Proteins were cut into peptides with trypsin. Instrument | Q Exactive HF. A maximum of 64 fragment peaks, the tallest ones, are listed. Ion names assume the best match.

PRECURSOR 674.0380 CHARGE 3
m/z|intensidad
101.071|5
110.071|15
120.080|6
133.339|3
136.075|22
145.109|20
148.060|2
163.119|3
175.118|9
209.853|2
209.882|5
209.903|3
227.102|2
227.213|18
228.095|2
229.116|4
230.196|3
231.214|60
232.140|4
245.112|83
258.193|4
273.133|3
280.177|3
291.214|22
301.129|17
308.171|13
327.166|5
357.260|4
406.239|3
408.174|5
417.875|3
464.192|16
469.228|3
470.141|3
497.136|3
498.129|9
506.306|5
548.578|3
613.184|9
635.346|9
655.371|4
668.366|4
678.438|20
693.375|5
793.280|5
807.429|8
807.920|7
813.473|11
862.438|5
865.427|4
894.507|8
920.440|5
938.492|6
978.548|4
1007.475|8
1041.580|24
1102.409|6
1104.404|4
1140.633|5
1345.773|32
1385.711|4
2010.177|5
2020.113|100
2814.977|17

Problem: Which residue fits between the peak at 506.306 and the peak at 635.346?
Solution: Gap of 129.040 observed, consistent with residue mass 129.043 for glutamate (E).

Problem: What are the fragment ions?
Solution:
mz,ion
291.214,y1
406.239,y2
678.438,y3
894.507,y5
1041.580,y6
1140.633,y7
693.375,y10^2
807.429,y12^2
308.171,b1
506.306,b3
635.346,b4
807.920,b12^2
862.438,b7-H2O
280.177,a1
668.366,precursor-NH3^3
120.080,immonium F
136.075,immonium Y
145.109,cleaved tag

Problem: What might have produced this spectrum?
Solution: (itraq4)-YVVESTGVFTDK(itraq4)DK(itraq4)
Estimated probability: 99%
Alternative assignments: none close